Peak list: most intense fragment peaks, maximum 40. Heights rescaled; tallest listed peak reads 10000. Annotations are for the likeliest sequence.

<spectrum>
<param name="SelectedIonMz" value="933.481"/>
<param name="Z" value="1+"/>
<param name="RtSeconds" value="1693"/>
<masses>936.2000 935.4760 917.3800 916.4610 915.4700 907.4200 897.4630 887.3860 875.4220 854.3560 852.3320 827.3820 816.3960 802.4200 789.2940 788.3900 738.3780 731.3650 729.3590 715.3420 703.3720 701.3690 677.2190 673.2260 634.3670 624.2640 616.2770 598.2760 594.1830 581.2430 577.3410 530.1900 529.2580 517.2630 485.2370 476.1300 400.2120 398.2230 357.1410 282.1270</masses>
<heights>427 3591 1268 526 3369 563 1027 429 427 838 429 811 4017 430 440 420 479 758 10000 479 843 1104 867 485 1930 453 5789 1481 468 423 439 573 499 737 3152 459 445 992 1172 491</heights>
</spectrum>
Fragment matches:
577.3410,y5
634.3670,y6
357.1410,b4
485.2370,b5
616.2770,b6
729.3590,b7
816.3960,b8
701.3690,a7
788.3900,a8
915.4700,parent-H2O
916.4610,parent-H2O 13C
Suggested sequence: SPDGKMISV
Match confidence: confident, 99%
Matched intensity: 60%; Bond coverage: 6 of 8; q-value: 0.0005; From protein: Hepatocyte nuclear factor 1-beta (HNF1B, P35680); Protein's organism: Homo sapiens; Precursor neutral mass: 932.474 Da; Order taken from the database: S1-D3

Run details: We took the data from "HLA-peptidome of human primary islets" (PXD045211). The sample analysed here came from Homo sapiens. Conditions of this sample: material: pancreatic islets; clinical group: non-diabetic donor; treatment: none (untreated); extract: HLA class I-bound peptides (W6/32 immunoprecipitation). Enzyme: none (no digestion step). The instrument was timsTOF SCP.